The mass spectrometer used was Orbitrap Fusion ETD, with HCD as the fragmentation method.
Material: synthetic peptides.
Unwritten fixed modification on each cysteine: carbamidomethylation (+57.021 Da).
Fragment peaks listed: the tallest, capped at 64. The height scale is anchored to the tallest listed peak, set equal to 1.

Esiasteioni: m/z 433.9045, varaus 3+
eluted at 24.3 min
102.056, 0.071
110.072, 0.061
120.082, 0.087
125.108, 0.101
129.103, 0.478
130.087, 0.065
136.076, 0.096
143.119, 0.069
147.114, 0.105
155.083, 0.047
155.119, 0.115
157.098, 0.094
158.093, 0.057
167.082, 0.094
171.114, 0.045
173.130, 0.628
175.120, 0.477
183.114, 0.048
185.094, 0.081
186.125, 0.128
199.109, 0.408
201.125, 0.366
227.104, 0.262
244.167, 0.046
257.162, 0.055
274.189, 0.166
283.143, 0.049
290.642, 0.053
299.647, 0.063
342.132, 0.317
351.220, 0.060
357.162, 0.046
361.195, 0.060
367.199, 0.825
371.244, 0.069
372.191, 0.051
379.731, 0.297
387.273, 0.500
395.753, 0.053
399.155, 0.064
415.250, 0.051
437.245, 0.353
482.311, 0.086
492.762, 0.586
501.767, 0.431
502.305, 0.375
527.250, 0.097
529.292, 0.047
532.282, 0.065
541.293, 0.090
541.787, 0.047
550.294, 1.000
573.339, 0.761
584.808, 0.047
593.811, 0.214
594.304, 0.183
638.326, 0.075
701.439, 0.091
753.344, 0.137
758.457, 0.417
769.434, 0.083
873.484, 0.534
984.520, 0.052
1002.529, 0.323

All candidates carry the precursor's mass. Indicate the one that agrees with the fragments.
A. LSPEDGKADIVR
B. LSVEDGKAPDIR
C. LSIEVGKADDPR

A
The b and y ions that match come to 16 for A, 4 for B and 4 for C.

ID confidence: firm
Annotation: 102.056 -> Imm-E | 157.098 -> internal SP-CO | 158.093 -> y1-NH3 | 167.082 -> internal SP-H2O | 173.130 -> a2 | 175.120 -> y1 | 183.114 -> b2-H2O | 185.094 -> internal SP | 186.125 -> internal GK | 199.109 -> internal PE-CO | 201.125 -> b2 | 227.104 -> internal PE | 257.162 -> y2-NH3 | 274.189 -> y2 | 342.132 -> internal PED | 351.220 -> y6++ | 367.199 -> y10+++ | 372.191 -> internal DGKA | 379.731 -> y7++ | 387.273 -> y3 | 399.155 -> internal PEDG | 437.245 -> y8++ | 492.762 -> y9-H2O++ | 501.767 -> y9++ | 502.305 -> y4 | 527.250 -> internal PEDGK | 541.293 -> y10-H2O++ | 541.787 -> y10-H2O++ isotope | 550.294 -> y10++ | 573.339 -> y5 | 584.808 -> y11-H2O++ | 593.811 -> y11++ | 594.304 -> y11++ isotope | 701.439 -> y6 | 758.457 -> y7 | 873.484 -> y8 | 984.520 -> y9-H2O | 1002.529 -> y9